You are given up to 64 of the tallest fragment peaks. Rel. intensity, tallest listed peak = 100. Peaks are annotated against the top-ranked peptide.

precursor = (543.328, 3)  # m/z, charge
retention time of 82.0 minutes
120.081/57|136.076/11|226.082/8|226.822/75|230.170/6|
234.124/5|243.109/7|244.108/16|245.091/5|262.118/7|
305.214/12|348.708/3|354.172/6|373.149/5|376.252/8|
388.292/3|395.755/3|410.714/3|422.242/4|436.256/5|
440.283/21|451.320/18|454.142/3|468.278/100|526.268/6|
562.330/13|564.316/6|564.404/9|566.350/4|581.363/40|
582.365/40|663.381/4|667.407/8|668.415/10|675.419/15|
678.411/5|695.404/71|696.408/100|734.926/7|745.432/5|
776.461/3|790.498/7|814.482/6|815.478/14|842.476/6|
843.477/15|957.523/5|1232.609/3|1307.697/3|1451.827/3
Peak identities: 451.320 y1 | 564.404 y2 | 790.498 y4 | 395.755 y4++ | 376.252 b1 | 562.330 b2 | 675.419 b3 | 468.278 y5-H2O++ | 136.076 Y immonium | 305.214 tag ion
Match: (+304.21)-AWIYPELK(+304.21) (confidence 0.99)
Mods: a TMTpro tag on the N-terminus and a TMTpro tag on K8 | Theoretical neutral mass: 1626.9631 Da | Matched intensity: 24% | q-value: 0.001 | Protein: ABC-type transport system, permease component (Bd0342, Q6MQW1) | Protein positions: 140-147

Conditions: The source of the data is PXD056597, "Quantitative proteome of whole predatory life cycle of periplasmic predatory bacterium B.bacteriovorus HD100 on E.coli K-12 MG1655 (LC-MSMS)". The sample was sourced from Bdellovibrio bacteriovorus HD100. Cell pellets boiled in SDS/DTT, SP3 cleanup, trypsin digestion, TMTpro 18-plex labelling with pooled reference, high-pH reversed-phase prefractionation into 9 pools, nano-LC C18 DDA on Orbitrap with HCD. Sample details: strain: HD100 and K-12 MG1655; material: cell pellet; genotype: wild type; medium: Ca/HEPES buffer. Proteins were cut into peptides with trypsin. MS/MS acquired on Orbitrap Fusion Lumos.